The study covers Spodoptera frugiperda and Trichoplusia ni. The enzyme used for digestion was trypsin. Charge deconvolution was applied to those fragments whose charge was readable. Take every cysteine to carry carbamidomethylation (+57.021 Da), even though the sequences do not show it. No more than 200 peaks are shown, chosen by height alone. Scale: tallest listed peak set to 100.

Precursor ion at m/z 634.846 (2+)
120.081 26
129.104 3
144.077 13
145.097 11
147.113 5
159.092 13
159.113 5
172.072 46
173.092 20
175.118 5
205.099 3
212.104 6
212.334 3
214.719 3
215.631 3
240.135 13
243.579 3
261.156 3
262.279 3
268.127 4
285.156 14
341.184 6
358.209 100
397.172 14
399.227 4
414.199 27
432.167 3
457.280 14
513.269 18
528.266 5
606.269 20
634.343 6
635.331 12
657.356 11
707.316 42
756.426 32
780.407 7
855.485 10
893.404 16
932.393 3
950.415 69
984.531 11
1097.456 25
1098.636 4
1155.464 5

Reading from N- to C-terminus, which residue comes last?
Lysine [K].

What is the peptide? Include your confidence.
  [Carbamyl]-QIEVVEAVPNK: 90%

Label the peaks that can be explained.
129.104 y1-H2O, 144.077 a1, 147.113 y1, 172.072 b1, 212.104 int PN, 261.156 y2, 268.127 b2-NH3, 285.156 b2, 341.184 y3-NH3, 358.209 y3, 397.172 b3-NH3, 399.227 int VVEA, 414.199 b3, 457.280 y4, 513.269 b4, 657.356 y6, 756.426 y7, 984.531 y9

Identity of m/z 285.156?
The annotation at m/z 285.156 is b2, which stands for the first 2 residues (QI), charge 1+.

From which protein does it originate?
Glycine--tRNA ligase (LOC118263057, A0A9R0CVK4, Spodoptera frugiperda), residues 486 to 496; number of other genes with the same peptide: 2.

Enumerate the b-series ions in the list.
b1, b2, b3 and b4.

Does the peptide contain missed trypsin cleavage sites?
The peptide contains none.